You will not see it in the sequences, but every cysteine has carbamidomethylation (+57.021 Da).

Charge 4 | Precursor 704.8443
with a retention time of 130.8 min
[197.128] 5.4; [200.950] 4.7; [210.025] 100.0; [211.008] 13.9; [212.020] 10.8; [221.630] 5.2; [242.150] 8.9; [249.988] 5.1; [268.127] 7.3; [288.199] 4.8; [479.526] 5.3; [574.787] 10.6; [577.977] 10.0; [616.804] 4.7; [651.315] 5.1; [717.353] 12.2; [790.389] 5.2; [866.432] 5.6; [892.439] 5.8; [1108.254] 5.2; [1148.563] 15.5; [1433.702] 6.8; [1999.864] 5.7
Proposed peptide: IQKYNWQVCYPSTPANYFHMLR (tentative)
What each peak is: b(2) at 242.150; y(2) at 288.199; y(9)++ at 574.787; y(12)++ at 717.353; y(6) at 866.432; y(9) at 1148.563; y(12) at 1433.702

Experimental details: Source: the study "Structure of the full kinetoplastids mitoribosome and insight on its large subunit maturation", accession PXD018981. The study's record names Leishmania tarentolae and Trypanosoma cruzi cruzi. The proteins underwent trypsin digestion. Instrument used: Q Exactive.